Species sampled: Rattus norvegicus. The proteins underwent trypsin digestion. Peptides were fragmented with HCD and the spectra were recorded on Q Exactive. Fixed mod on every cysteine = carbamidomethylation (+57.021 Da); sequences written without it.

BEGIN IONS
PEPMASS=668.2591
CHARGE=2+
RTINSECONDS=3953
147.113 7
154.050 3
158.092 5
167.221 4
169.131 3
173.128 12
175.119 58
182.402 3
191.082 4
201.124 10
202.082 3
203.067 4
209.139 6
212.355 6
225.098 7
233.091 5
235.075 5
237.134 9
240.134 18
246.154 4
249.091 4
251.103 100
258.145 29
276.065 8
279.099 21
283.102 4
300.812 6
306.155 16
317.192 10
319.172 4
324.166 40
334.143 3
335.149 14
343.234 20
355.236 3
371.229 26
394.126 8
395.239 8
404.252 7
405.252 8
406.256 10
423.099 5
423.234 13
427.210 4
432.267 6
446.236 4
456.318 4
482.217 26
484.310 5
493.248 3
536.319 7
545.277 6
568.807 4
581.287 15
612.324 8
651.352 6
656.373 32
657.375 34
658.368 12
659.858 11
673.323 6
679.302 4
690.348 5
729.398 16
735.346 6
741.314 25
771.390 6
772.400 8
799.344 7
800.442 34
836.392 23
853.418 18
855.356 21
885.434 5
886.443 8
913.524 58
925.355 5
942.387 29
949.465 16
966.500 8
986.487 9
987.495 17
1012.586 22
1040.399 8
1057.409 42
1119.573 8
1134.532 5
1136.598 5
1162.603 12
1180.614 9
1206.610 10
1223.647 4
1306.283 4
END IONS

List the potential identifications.
DYDSNCVFCR - near certain

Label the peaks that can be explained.
  175.12 y1
  335.15 y2
  482.22 y3
  581.29 y4
  741.31 y5
  855.36 y6
  942.39 y7
  1057.41 y8
  279.10 b2
  394.13 b3
  158.09 y1-NH3
  925.36 y7-NH3
  1040.40 y8-NH3
  251.10 a2
Probable co-eluting peptide: LSM(+15.99)TNDPLEAAR, 2+, precursor 667.32. Ions: b2 201.12, y2 246.15, y3 317.19, y4 446.24, y6 656.37, y9 986.49